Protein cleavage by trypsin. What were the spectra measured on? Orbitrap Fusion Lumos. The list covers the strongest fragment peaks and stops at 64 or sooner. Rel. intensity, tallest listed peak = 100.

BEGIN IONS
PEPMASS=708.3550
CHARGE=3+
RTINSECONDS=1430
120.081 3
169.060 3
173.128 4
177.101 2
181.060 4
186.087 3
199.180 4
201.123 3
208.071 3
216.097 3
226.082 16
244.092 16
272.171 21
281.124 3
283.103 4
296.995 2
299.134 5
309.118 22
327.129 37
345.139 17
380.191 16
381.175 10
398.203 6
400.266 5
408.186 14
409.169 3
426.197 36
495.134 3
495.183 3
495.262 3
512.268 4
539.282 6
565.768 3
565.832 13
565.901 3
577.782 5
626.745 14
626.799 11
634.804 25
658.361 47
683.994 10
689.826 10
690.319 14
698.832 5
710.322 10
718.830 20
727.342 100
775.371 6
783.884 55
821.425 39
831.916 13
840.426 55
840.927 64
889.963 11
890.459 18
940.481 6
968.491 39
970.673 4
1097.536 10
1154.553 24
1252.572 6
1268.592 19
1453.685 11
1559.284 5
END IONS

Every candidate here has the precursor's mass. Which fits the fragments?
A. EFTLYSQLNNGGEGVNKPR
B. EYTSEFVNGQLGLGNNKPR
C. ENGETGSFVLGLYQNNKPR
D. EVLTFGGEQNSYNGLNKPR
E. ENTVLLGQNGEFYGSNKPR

Option E. How many b and y ions does each candidate match? 3 for A, 3 for B, 4 for C, 2 for D and 19 for E.

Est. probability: 99%
Ions assigned:
272.171 → y2 +PR
400.266 → y3 +K
658.361 → y6 +GSN
821.425 → y7 +Y
968.491 → y8 +F
1097.536 → y9 +E
1154.553 → y10 +G
577.782 → y10++
1268.592 → y11 +N
634.804 → y11++
698.832 → y12++ +Q
1453.685 → y13 +G
727.342 → y13++
783.884 → y14++ +L
840.426 → y15++ +L
889.963 → y16++ +V
940.481 → y17++ +T
244.092 → b2 +EN
345.139 → b3 +T
689.826 → y12-H2O++
690.319 → y12-NH3++
718.830 → y13-NH3++
775.371 → y14-NH3++
831.916 → y15-NH3++
226.082 → b2-H2O
327.129 → b3-H2O
426.197 → b4-H2O
539.282 → b5-H2O
216.097 → a2
173.128 → internal TV-CO
186.087 → internal GQ
201.123 → internal TV
120.081 → F immonium
840.927 → y15++ isotope
890.459 → y16++ isotope